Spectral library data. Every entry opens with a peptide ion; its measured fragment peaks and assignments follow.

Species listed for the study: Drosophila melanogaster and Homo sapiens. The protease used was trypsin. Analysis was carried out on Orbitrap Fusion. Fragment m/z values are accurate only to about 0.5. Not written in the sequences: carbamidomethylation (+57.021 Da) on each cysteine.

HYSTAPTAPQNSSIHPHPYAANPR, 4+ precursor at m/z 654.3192
(115.00;621)
(129.11;766)
(171.07;655)
(181.11;1031)
(226.12;2027)
(235.16;1177)
(273.13;767) a2+
(301.12;1313) b2+
(340.17;760)
(370.78;1553)
(394.98;1114)
(406.15;865)
(485.94;854)
(499.83;920)
(512.06;1266)
(521.25;692)
(528.10;580)
(542.22;1247) b5-H2O+
(560.15;3388) b5+
(561.16;1341) b5+ M+1
(580.47;1007)
(584.64;1542) b11++
(590.56;1305)
(596.17;9999) y16+++
(596.97;1165)
(619.68;633)
(636.84;954) y11++
(645.58;650)
(646.31;589)
(648.68;712)
(650.16;1148)
(680.46;843) y12++
(723.61;1133)
(724.37;1739)
(740.26;1728) b7-H2O+
(741.24;833) b7-H2O+ M+1
(758.26;1176) b7+
(759.13;913)
(764.37;1056)
(765.28;584)
(780.97;4272) y14++
(781.92;2357)
(786.19;587)
(788.32;3442) y7+
(789.38;2070) y7+ M+1
(790.26;693)
(801.26;887)
(811.29;1197) b8-H2O+
(829.22;1938) b8+
(830.23;1659)
(836.47;2025)
(837.41;944)
(844.89;1164) y15++
(845.90;977)
(875.63;601)
(876.40;862)
(885.43;920)
(893.57;7060) y16++
(894.36;3366)
(895.22;638)
(928.60;690)
(1022.41;3274) y9+
(1023.38;1836) y9+ M+1
(1024.40;681)
Match confidence: 99%

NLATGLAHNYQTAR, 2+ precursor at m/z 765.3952
(129.10;1034)
(175.13;1346) y1+
(183.08;585)
(200.11;7268) a2+
(201.14;661)
(211.13;643) b2-NH3+
(227.28;593)
(228.12;7151) b2+
(229.07;799)
(240.13;962)
(257.08;635)
(282.10;788) b3-NH3+
(296.15;582)
(299.18;4062) b3+
(347.16;1283) y3+
(400.23;760) b4+
(422.17;635)
(439.18;1256) b5-H2O+
(440.15;713)
(445.33;1034) y7++
(457.15;848) b5+
(475.25;1127) y4+
(480.43;874)
(535.23;653)
(537.22;975) y9++
(542.29;836) a6+
(553.14;806) b6-NH3+
(565.87;2360) y10++
(570.21;942) b6+
(607.40;846) y11-H2O++
(616.39;5472) y11++
(624.22;798) b7-NH3+
(638.28;1577) y5+
(641.32;578) b7+
(642.64;850) b12++ or y12-H2O++
(643.37;1278)
(651.84;7503) y12++
(652.84;610)
(704.42;1204)
(705.26;605)
(708.45;2015) y13++
(709.34;632)
(713.50;1710)
(735.26;649) y6-NH3+
(747.53;1244)
(748.41;1655)
(752.26;3607) y6+
(753.27;847) y6+ M+1
(756.59;9999) parent-H2O++
(757.26;1694) parent-NH3++
(778.35;759) b8+
(889.31;7082) y7+
(890.35;2350) y7+ M+1
(960.37;7227) y8+
(961.31;2865) y8+ M+1
(1073.42;1822) y9+
(1074.49;774) y9+ M+1
(1130.46;4768) y10+
(1131.49;2433) y10+ M+1
(1161.41;655)
(1231.52;2762) y11+
(1232.55;1777) y11+ M+1
(1302.55;1064) y12+
(1303.51;685) y12+ M+1
Match confidence: 99%

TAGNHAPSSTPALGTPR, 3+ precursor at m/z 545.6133
(110.23;2377)
(120.09;3135)
(129.11;9999)
(130.05;3151)
(136.07;8625)
(143.10;1989)
(147.11;5182)
(169.09;2651)
(173.08;2442) b2+
(175.12;3782) y1+
(249.15;2540)
(272.19;2551) y2+
(275.07;1952)
(301.14;2357)
(307.23;2578)
(356.24;7800)
(373.13;2018) y3+
(383.13;2845)
(411.30;2092)
(430.24;6061) y4+
(431.23;2145) y4+ M+1
(440.27;2133)
(444.45;1899)
(453.83;2727) b10-H2O++
(468.61;2756)
(470.26;2993)
(479.36;2685)
(489.43;2417)
(501.50;2001)
(508.12;2167)
(521.32;2075)
(524.21;2379) a6+
(536.46;3735)
(537.29;4266)
(539.50;2275)
(540.29;1975)
(543.23;5312) y5+
(552.23;3876) b6+
(553.20;1952)
(579.24;2024)
(585.21;4072)
(588.40;2674)
(601.90;2231)
(603.05;1939)
(606.39;1918)
(610.42;2415)
(614.41;4812) y6+
(637.48;2150)
(650.40;2230)
(654.43;2106)
(659.44;4322)
(670.95;2433)
(679.42;3010)
(680.25;2326)
(687.44;4319)
(688.59;2067)
(694.50;2413)
(695.40;2582)
(698.30;2223)
(711.32;6957) y7+
(712.35;2743) y7+ M+1
(730.43;2059)
(736.19;1999)
(745.22;2118)
Match confidence: 99%

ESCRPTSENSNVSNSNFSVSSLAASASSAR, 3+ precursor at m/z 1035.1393
(129.13;2746)
(251.05;3507)
(333.05;2279) y3+
(420.07;3574) y4+
(533.21;2122) b4+
(543.00;2073)
(578.23;4210) y6+
(628.09;2312)
(630.64;2510)
(649.25;6014) y7+
(681.37;4083) b12++
(702.13;2011)
(703.00;1934)
(713.09;3123)
(717.21;2179)
(720.20;3490) y8+
(721.23;2858)
(730.23;2268)
(758.92;1754)
(760.03;2148)
(766.60;1836)
(785.77;2572)
(796.65;2049)
(808.09;2079)
(816.49;2170)
(829.00;2448)
(833.26;3933) y9+
(841.81;2117)
(842.69;1845)
(869.44;2043)
(871.79;4262) y18++
(873.21;2086) b16-H2O++
(885.20;2360)
(888.17;1927)
(893.37;2400)
(895.42;2173)
(920.36;3672) y10+
(921.45;3213)
(922.37;2095)
(937.46;3059)
(941.82;3519)
(947.09;3629) b8+ or b17-H2O++
(948.03;2266)
(948.88;2851)
(956.13;3776) b17++
(967.57;1933)
(975.77;2305)
(983.07;2401)
(996.60;2234)
(997.61;4517)
(1002.48;2537)
(1007.39;9999) y11+
(1008.32;4071) y11+ M+1
(1017.51;1888)
(1023.28;3233)
(1023.89;4094)
(1029.29;2322) parent-H2O+++
(1031.23;2501)
(1055.15;1820)
(1066.49;2709)
(1095.51;1744)
(1106.58;4493) y12+
(1193.60;5083) y13+
(1194.53;1910) y13+ M+1
Match confidence: 99%

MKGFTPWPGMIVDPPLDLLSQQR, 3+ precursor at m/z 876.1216
(129.12;381)
(136.13;299)
(147.12;290)
(175.12;254) y1+
(185.14;325)
(213.11;347)
(256.10;304)
(284.10;519)
(286.10;322) y2-NH3+
(300.16;318) b3-NH3+
(371.22;457)
(399.11;414)
(423.16;528)
(431.13;334) y3+
(464.12;316) b4+
(470.27;483)
(498.23;315)
(518.19;850) y4+
(519.19;283) y4+ M+1
(529.07;378)
(529.91;431)
(535.44;917) y9++
(557.17;320)
(558.26;326)
(560.19;260)
(565.24;479) b5+
(567.18;477) b10++
(574.94;367)
(583.91;9999) y10++
(584.88;1343)
(609.68;417)
(613.19;1182) y5-H2O+
(614.21;425)
(623.72;383) b11++
(631.30;629) y5+
(632.29;353)
(671.29;457)
(682.13;255)
(708.16;348)
(744.38;922) y6+
(745.22;655)
(784.33;609)
(785.45;337)
(804.25;287)
(820.34;333) a7+
(848.29;895) b7+
(849.29;413) b7+ M+1
(859.38;959) y7+
(896.34;393)
(931.38;918)
(932.37;311)
(972.48;402) y8+
(973.51;286) y8+ M+1
(1002.40;422) b9+
(1044.46;584)
(1069.47;2057) y9+
(1070.53;1146) y9+ M+1
(1071.49;316)
(1133.40;748) b10+
(1134.38;384) b10+ M+1
(1166.54;2719) y10+
(1167.58;2099) y10+ M+1
(1168.52;400)
(1246.50;266) b11+
Match confidence: 99%